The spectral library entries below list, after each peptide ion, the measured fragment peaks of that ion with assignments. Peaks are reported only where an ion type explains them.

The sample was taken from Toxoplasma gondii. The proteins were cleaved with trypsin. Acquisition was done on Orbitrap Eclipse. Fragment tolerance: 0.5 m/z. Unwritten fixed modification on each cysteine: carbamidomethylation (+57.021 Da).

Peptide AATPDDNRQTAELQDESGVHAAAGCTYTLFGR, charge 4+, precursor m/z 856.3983
mz: 143.06, height: 125, label: b2; mz: 244.16, height: 99, label: b3; mz: 379.22, height: 114, label: y3; mz: 593.51, height: 93, label: y5;
mz: 713.11, height: 156, label: y13²⁺ or b20³⁺; mz: 756.43, height: 74, label: y6; mz: 834.55, height: 100, label: y16²⁺; mz: 852.32, height: 144, label: precursor-H2O⁴⁺;
mz: 898.76, height: 98, label: y17²⁺; mz: 947.60, height: 93, label: y18-H2O²⁺; mz: 956.82, height: 297, label: y18²⁺; mz: 989.87, height: 62, label: y27³⁺;
mz: 1020.88, height: 248, label: y19²⁺; mz: 1060.95, height: 999, label: y29³⁺; mz: 1074.68, height: 71, label: y9; mz: 1141.76, height: 85, label: y21²⁺;
mz: 1145.71, height: 100, label: y10; mz: 1216.68, height: 153, label: y11; mz: 1217.81, height: 70, label: y11 M+1; mz: 1287.84, height: 92, label: y12;
mz: 1288.75, height: 61, label: y12 M+1
Confidence in the match: 99%

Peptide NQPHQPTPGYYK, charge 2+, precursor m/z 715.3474
mz: 136.03, height: 200, label: imm(Y); mz: 147.12, height: 306, label: y1; mz: 226.13, height: 338, label: b2-NH3; mz: 243.20, height: 327, label: b2;
mz: 310.19, height: 221, label: y2; mz: 477.33, height: 189, label: b4; mz: 530.21, height: 189, label: y4; mz: 594.55, height: 999, label: y10²⁺;
mz: 605.56, height: 769, label: b5; mz: 627.40, height: 766, label: y5; mz: 628.42, height: 221, label: y5 M+1; mz: 702.26, height: 230, label: b6;
mz: 706.72, height: 285, label: precursor-H2O²⁺; mz: 825.56, height: 896, label: y7; mz: 826.62, height: 312, label: y7 M+1; mz: 936.61, height: 415, label: y8-NH3;
mz: 1187.72, height: 447, label: y10; mz: 1188.75, height: 223, label: y10 M+1
Confidence in the match: 99%

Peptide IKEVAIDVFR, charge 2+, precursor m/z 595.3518
mz: 175.12, height: 146, label: y1; mz: 242.21, height: 202, label: b2; mz: 353.20, height: 46, label: b3-H2O; mz: 371.31, height: 145, label: b3;
mz: 385.26, height: 108, label: b7²⁺; mz: 421.31, height: 143, label: y3; mz: 422.16, height: 50, label: y3 M+1; mz: 442.36, height: 49, label: a4;
mz: 470.35, height: 70, label: b4; mz: 536.37, height: 126, label: y4; mz: 539.09, height: 547, label: y9²⁺; mz: 541.30, height: 52, label: b5;
mz: 586.53, height: 675, label: precursor-H2O²⁺; mz: 649.47, height: 151, label: y5; mz: 650.42, height: 62, label: y5 M+1; mz: 720.51, height: 489, label: y6;
mz: 721.49, height: 140, label: y6 M+1; mz: 819.56, height: 379, label: y7; mz: 820.60, height: 183, label: y7 M+1; mz: 930.58, height: 94, label: y8-H2O;
mz: 948.66, height: 999, label: y8; mz: 949.65, height: 563, label: y8 M+1
Confidence in the match: 99%

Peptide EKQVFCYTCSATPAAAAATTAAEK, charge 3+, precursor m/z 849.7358
mz: 147.08, height: 296, label: y1; mz: 485.30, height: 225, label: b4; mz: 537.01, height: 944, label: y12²⁺; mz: 587.48, height: 241, label: y13²⁺;
mz: 620.31, height: 201, label: y6; mz: 673.52, height: 227, label: y7-H2O; mz: 691.50, height: 448, label: y7; mz: 729.50, height: 226, label: b12-H2O²⁺;
mz: 737.49, height: 212, label: y16-H2O²⁺; mz: 762.54, height: 466, label: y8; mz: 833.53, height: 402, label: y9; mz: 904.60, height: 434, label: y10;
mz: 905.55, height: 230, label: y10 M+1; mz: 975.61, height: 264, label: y11; mz: 1072.72, height: 999, label: y12; mz: 1073.66, height: 619, label: y12 M+1
Confidence in the match: 99%